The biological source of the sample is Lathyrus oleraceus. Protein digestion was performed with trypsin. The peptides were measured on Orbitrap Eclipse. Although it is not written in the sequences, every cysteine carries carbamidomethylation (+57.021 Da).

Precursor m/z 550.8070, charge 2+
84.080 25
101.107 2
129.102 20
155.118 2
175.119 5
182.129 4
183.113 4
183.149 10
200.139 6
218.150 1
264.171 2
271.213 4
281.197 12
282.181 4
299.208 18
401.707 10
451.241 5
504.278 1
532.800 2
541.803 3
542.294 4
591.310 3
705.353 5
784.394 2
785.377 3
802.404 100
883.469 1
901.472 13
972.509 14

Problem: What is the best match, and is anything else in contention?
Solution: KAVPNSSLER
Confidence in the match: confident
Runners-up: none in contention

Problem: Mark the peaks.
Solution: {"y1": 175.119, "y4": 504.278, "y5": 591.310, "y6": 705.353, "y7": 802.404, "y7(2+)": 401.707, "y8": 901.472, "y8(2+)": 451.241, "y9": 972.509, "b2": 200.139, "b3": 299.208, "y7-18": 784.394, "y7-17": 785.377, "y8-18": 883.469, "b2-18": 182.129, "b2-17": 183.113, "b3-18": 281.197, "b3-17": 282.181, "a1": 101.107, "a3": 271.213, "precursor-18(2+)": 541.803, "precursor-17(2+)": 542.294, "Imm-K-17": 84.080}

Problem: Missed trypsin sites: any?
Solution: Yes, 1: after K1.

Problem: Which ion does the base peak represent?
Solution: At m/z 802.404: y7, corresponding to the last 7 residues (PNSSLER), charge 1+.

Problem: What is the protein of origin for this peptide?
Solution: Large ribosomal subunit protein uL14c (rpl14, D5MAM6, Pisum sativum), residues 45 to 54.

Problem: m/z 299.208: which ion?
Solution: The m/z 299.208 peak is b3, meaning the first 3 residues (KAV), charge 1+.